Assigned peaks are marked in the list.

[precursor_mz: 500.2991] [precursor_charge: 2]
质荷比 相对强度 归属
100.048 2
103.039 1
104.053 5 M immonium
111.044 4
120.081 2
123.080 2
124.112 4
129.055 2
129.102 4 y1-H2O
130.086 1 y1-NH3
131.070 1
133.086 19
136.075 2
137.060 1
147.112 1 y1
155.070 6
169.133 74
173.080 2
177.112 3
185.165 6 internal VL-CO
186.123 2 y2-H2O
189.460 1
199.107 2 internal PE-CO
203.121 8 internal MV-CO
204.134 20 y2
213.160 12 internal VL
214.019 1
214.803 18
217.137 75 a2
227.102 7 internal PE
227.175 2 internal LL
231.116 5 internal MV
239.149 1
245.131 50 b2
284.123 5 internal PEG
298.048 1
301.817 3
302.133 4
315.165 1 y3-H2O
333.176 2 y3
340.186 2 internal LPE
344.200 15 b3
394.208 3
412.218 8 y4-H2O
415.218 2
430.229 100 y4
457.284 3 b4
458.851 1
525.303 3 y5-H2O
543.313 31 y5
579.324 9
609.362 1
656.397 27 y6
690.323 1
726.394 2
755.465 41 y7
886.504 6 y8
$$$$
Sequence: LMVLLPEGK 99%
Formula: C46H82N10O12S
Calculated mass: 998.5834 Da
Precursor mass error: +0.2 ppm
Cleavages seen: 8 of 8
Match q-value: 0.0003
Protein match: 3-amino-5-hydroxybenzoic acid synthase (slr1140, P73264)
Neutral mass: 998.584 Da
Residues the ladder does not order: none

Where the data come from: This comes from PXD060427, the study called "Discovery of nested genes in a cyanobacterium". Sample organism: Synechocystis sp. PCC 6803. Sample details: strain: PCC 6803 wild type; material: cells; genotype: wild type carrying rhamnose-inducible FLAG-tagged protein plasmid; medium: CD medium, high-density cultivation; time: 24 h after rhamnose induction; extract: anti-FLAG co-immunoprecipitation eluate. Proteins were subjected to digestion with trypsin. Instrument: Q Exactive HF. Where isotope peaks gave a fragment's charge, it was converted to its singly charged m/z.